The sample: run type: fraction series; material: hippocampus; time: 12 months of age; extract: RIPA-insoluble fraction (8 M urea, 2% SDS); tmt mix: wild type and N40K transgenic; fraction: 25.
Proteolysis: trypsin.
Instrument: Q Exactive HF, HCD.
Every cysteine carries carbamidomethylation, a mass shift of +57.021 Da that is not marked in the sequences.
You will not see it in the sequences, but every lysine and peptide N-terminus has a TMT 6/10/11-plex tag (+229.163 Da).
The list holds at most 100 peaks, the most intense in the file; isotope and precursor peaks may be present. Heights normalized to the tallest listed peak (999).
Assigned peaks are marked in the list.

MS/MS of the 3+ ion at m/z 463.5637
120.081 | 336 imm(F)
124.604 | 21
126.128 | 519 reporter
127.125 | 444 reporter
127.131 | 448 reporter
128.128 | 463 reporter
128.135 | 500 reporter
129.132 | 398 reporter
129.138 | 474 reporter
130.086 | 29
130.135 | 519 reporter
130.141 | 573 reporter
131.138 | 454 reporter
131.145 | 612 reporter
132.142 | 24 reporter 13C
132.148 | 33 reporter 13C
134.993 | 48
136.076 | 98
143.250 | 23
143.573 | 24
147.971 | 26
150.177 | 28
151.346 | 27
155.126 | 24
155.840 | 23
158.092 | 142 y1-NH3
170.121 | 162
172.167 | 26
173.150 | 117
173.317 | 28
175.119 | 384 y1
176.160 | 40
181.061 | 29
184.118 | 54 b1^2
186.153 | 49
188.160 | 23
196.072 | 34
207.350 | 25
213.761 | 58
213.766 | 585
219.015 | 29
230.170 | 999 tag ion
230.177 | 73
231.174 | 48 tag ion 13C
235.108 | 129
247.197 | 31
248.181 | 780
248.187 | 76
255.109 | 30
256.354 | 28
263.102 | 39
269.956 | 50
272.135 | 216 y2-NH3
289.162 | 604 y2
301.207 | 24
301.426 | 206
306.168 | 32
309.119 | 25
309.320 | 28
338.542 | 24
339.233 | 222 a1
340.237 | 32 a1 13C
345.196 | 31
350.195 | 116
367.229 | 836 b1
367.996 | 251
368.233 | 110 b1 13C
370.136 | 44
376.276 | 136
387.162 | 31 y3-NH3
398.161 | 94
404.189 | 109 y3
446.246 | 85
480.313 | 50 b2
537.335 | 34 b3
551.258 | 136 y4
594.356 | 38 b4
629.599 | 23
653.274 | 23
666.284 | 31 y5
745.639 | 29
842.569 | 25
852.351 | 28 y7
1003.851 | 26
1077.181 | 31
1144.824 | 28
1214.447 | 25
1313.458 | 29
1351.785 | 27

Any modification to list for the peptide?
No modifications to list.

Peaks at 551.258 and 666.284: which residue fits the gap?
The spacing comes out at 115.026. That corresponds to aspartate (D), residue mass 115.027.

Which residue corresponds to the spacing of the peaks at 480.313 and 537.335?
The gap comes to 57.022. The residue that fits is glycine (G), residue mass 57.021.

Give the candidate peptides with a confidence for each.
HLGGEDFDNR
Estimated confidence: 99%
Other possibilities: none

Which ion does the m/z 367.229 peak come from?
At m/z 367.229: b1, corresponding to the first residue (H), charge 1+.

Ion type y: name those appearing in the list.
y1, y2, y3, y4, y5 and y7.

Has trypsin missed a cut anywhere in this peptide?
No missed cleavages.

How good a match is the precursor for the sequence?
+0.7 ppm, based on a calculated m/z of 463.5634.